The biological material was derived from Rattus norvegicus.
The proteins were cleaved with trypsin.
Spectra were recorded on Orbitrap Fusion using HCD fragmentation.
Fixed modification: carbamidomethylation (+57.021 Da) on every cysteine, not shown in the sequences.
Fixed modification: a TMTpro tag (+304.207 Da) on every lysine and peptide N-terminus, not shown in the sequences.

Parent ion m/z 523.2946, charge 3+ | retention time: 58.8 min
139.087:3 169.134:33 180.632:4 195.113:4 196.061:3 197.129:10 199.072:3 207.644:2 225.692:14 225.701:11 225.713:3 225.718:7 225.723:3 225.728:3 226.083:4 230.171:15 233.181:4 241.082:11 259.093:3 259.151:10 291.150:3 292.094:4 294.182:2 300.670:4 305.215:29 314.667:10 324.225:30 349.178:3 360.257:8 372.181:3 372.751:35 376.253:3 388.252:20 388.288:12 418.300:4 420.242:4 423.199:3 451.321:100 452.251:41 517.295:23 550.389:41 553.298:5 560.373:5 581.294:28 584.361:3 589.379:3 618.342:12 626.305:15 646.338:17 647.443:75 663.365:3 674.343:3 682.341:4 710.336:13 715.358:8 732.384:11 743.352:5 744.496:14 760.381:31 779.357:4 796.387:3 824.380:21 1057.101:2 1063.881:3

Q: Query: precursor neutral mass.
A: 1566.862 Da [(m/z − 1.00728) × 3].

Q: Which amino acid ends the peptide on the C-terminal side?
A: Lysine, i.e. K.

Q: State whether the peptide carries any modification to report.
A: Yes, as follows: oxidation on M1.

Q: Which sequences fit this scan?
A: M[Oxidation]EENPPVK - almost certain

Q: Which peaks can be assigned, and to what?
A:
169.134 internal PV-CO
195.113 internal PP
197.129 internal PV
241.082 internal EE-H2O
259.093 internal EE
294.182 internal PPV
305.215 whole tag
324.225 y_3²⁺
372.751 y_4²⁺
451.321 y_1
452.251 b_1
517.295 prec-H2O³⁺
550.389 y_2
553.298 a_2
581.294 b_2
646.338 b_3-CH4SO
647.443 y_3
682.341 a_3
710.336 b_3
744.496 y_4
760.381 b_4-CH4SO
796.387 a_4
824.380 b_4

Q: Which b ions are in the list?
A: b1, b2, b3 and b4.

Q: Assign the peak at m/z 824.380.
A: What appears at m/z 824.380 is b_4, namely the first 4 residues (MEEN), charge 1+.

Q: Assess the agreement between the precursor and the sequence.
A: We calculate m/z 523.2930, so the error is +3.0 ppm.